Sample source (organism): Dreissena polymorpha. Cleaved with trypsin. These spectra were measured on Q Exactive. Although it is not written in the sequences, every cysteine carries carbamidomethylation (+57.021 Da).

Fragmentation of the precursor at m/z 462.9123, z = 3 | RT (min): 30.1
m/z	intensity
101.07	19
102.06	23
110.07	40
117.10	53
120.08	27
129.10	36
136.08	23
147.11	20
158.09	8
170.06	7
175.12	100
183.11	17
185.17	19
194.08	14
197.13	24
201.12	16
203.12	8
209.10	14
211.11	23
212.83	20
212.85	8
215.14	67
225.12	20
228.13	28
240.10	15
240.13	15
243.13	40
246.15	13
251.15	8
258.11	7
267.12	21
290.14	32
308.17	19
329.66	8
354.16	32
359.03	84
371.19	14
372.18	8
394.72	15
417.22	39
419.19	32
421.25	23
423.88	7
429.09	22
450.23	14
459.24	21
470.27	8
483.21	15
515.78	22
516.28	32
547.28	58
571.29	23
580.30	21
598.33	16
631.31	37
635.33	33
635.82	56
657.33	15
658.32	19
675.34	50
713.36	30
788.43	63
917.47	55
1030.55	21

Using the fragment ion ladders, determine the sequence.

Precursor (3+) at m/z 462.9123: neutral mass 1385.715 Da.

y series from the C-terminal end, starting value H2O + H+ (19.018):
y1 175.12: +156.10 = R
y2 290.14: +115.02 = D
y3 419.19: +129.05 = E
y4 547.28: +128.09 = K
y5 675.34: +128.06 = Q
y6 788.43: +113.09 = L/I
y7 917.47: +129.04 = E
y8 1030.55: +113.08 = L/I
Gap from the last y ion to MH+: 356.17 = residues not identified by this step

Start at 1.007 (a proton) and follow the b series from the N-terminus:
b2 228.13: +227.12 = perhaps A + R, or L/I + N, or Q + V (order unknown)
b4 470.27: +242.14 = perhaps E + L/I, or K + N (order unknown)

The complement of y 1030.55 lies 129.05 from b 228.13: E

Sequence with mass gaps: [gap 227.12]ELELQKEDR. Each L may be isoleucine.

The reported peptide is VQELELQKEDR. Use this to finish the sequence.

Gap 227.12 -> VQ (227.127)
Its calculated mass is 1385.715 Da, and the precursor gives 1385.715.

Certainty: 99%
Fragment assignments: y1 = 175.12, y2 = 290.14, y3 = 419.19, y4 = 547.28, y5 = 675.34, y6 = 788.43, y6++ = 394.72, y7 = 917.47, y7++ = 459.24, y8 = 1030.55, y8++ = 515.78, y9++ = 580.30, b2 = 228.13, b4 = 470.27, y1-NH3 = 158.09, y5-H2O = 657.33, y5-NH3 = 658.32, y5-NH3++ = 329.66, y7-H2O++ = 450.23, y9-H2O++ = 571.29, y10-H2O++ = 635.33, y10-NH3++ = 635.82, b2-NH3 = 211.11, int(EL-CO) = 215.14, int(EL-H2O) = 225.12, int(QE-H2O) = 240.10, int(EL) = 243.13, int(QE) = 258.11, int(ELE-H2O) = 354.16, int(QEL) = 371.19, int(ELE) = 372.18, immonium Q = 101.07, immonium E = 102.06